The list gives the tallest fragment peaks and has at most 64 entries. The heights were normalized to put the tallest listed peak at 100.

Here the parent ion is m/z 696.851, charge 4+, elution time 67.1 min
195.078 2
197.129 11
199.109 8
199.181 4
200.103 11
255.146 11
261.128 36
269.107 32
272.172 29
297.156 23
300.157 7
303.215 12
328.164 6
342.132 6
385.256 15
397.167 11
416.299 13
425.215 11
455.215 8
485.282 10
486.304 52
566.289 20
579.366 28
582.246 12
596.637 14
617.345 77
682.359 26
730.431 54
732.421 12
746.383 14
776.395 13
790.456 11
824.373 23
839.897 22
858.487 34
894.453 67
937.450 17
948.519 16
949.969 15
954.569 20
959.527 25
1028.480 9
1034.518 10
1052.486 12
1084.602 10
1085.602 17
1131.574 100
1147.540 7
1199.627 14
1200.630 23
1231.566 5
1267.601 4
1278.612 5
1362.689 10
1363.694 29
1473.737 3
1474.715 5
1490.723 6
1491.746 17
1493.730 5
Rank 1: MHQGQLEIDKSPEGQFTQLMTLPR
Confidence: secure
Next best: none found
Molecular formula: C120H194N34O38S2 | Monoisotopic mass: 2783.3735 Da | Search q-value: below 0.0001 | Taxon: Mus musculus | Precursor neutral mass: 2783.375 Da
Assigned peaks: 255.146 (y2-NH3) | 269.107 (b2) | 272.172 (y2) | 385.256 (y3) | 397.167 (b3) | 486.304 (y4) | 582.246 (b5) | 617.345 (y5) | 730.431 (y6) | 824.373 (b7) | 839.897 (b15++) | 858.487 (y7) | 937.450 (b8) | 959.527 (y8) | 1052.486 (b9) | 1267.601 (b11)

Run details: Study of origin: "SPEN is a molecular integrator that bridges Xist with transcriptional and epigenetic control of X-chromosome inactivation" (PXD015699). The sample derives from Mus musculus. Conditions of this sample: material: nuclear extract; extract: GFP-trap immunoprecipitate. Protein digestion was performed with trypsin. Note that the data were acquired on Q Exactive HF-X with HCD fragmentation.